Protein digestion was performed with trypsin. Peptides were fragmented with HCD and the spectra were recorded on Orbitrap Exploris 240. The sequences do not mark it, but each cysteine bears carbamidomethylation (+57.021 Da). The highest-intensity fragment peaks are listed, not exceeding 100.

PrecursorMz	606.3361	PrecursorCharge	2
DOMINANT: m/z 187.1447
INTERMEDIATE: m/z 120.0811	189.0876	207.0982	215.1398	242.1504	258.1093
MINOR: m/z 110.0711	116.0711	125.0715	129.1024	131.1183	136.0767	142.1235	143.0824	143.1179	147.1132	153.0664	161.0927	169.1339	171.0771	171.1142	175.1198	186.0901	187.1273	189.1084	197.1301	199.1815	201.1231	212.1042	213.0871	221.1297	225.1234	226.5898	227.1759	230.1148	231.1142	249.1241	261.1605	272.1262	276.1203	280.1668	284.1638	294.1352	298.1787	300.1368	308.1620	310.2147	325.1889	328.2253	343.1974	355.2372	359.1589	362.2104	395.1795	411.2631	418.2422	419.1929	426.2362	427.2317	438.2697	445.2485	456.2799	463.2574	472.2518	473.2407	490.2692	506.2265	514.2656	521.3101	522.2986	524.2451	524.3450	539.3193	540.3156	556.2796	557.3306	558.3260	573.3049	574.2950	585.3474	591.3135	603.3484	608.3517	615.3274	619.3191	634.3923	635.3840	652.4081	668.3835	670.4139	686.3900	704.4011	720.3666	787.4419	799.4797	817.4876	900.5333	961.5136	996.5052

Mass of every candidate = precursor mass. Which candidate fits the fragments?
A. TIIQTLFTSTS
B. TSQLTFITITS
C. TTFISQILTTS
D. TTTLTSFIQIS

Best fit: A

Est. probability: 0.99
Ions assigned:
120.0811,imm. F
187.1447,a2
189.0876,y2-H2O
197.1301,b2-H2O
199.1815,int(II-CO)
207.0982,y2
212.1042,int(QT-H2O)
215.1398,b2
221.1297,int(FT-CO)
227.1759,int(II)
230.1148,int(QT)
231.1142,int(FT-H2O)
242.1504,int(IQ)
249.1241,int(FT)
261.1605,int(LF)
276.1203,y3-H2O
294.1352,y3
310.2147,b3-H2O
325.1889,int(IQT-H2O)
328.2253,b3
343.1974,int(IQT)
355.2372,int(IIQ)
362.2104,int(TLF)
395.1795,y4
438.2697,b4-H2O
456.2799,b4
463.2574,int(TLFT)
490.2692,int(QTLF)
524.2451,y5-H2O
539.3193,b5-H2O
557.3306,b5
652.4081,b6-H2O
670.4139,b6
799.4797,b7-H2O
817.4876,b7
900.5333,b8-H2O